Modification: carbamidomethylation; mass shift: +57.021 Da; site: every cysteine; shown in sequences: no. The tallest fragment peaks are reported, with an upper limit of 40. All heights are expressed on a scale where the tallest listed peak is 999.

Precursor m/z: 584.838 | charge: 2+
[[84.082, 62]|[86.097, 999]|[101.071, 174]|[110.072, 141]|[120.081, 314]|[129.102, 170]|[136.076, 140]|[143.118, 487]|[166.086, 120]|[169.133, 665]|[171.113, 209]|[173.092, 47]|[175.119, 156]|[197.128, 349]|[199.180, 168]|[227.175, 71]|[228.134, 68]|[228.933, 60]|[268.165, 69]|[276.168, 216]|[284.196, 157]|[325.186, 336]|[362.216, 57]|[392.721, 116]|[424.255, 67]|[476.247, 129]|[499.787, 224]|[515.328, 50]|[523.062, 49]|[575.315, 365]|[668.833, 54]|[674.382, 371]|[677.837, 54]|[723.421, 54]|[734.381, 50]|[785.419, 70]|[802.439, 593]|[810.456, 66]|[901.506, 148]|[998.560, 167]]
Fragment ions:
m/z 86.097: imm(L/I)
m/z 169.133: int. PV-CO
m/z 802.439: y7
m/z 143.118: a2
m/z 674.382: y6
m/z 575.315: y5
m/z 197.128: int. PV
m/z 325.186: int. PVQ
m/z 499.787: y9^2+
m/z 276.168: y2
m/z 171.113: b2
m/z 101.071: imm(Q)
m/z 998.560: y9
m/z 175.119: y1
m/z 901.506: y8
m/z 476.247: y4
m/z 392.721: y7-H2O^2+
m/z 785.419: y7-NH3
m/z 268.165: b3
m/z 228.134: int. VQ
m/z 424.255: int. PVQV
Sequences that fit:
  GLPVQVVAETR [firm]
Modified residues: none
Elemental formula: C51H89N15O16
Calculated monoisotopic mass: 1167.6612 Da
Intensity explained: 76%
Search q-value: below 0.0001
Protein's organism: Caulobacter vibrioides
Stretches of unproven order: G1-L2, A8-E9

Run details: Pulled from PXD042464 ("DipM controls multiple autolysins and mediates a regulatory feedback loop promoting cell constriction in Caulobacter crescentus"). Sample organism: Caulobacter vibrioides. The study maps protein interaction partners of the cell-division regulator DipM and its autolysin targets in Caulobacter crescentus by crosslinking co-immunoprecipitation and mass spectrometry. These runs belong to the SdpA-FLAG bait experiment, in which the FLAG-tagged lytic transglycosylase SdpA is compared with an untagged SdpA control strain. enzyme=trypsin. Tandem mass spectra were obtained on Q Exactive Plus by means of HCD fragmentation.